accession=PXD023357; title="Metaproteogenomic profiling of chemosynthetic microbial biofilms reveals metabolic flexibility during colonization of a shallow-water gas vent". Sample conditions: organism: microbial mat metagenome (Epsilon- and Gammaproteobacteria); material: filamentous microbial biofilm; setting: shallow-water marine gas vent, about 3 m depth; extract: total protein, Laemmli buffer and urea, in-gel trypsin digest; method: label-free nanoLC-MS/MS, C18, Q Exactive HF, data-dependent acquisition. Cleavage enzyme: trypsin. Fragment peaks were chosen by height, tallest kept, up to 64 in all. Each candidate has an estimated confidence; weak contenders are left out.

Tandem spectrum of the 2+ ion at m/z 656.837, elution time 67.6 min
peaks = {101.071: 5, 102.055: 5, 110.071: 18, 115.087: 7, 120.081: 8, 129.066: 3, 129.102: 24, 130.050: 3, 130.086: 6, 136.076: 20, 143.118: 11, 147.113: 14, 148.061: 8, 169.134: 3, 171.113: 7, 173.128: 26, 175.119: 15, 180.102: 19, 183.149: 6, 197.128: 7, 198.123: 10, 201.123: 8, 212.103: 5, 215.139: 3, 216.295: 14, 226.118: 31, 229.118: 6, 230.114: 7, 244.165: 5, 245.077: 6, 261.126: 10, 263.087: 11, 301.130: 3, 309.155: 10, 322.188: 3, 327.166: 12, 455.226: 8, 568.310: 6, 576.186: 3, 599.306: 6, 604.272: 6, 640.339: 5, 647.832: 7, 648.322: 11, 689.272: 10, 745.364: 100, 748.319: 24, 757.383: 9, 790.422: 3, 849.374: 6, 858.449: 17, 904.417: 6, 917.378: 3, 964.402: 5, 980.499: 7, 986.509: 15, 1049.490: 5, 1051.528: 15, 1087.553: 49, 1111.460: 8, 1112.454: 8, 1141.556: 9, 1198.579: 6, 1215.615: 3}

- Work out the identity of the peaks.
  Q immonium 101.071
y1 175.119
a2 198.123
internal QT-H2O 212.103
b2 226.118
internal QT 230.114
b3-H2O 309.155
b3 327.166
b4 455.226
b5 568.310
y11-H2O 2+ 599.306
parent-H2O 2+ 647.832
y7 745.364
y8 858.449
y9 986.509
y10 1087.553
y11-NH3 1198.579
y11 1215.615

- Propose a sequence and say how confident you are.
  PQTQLPGTSMPR (confident, 99%)

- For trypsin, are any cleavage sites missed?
  Missed cleavages: none.

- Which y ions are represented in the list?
  y1, y7, y8, y9, y10 and y11.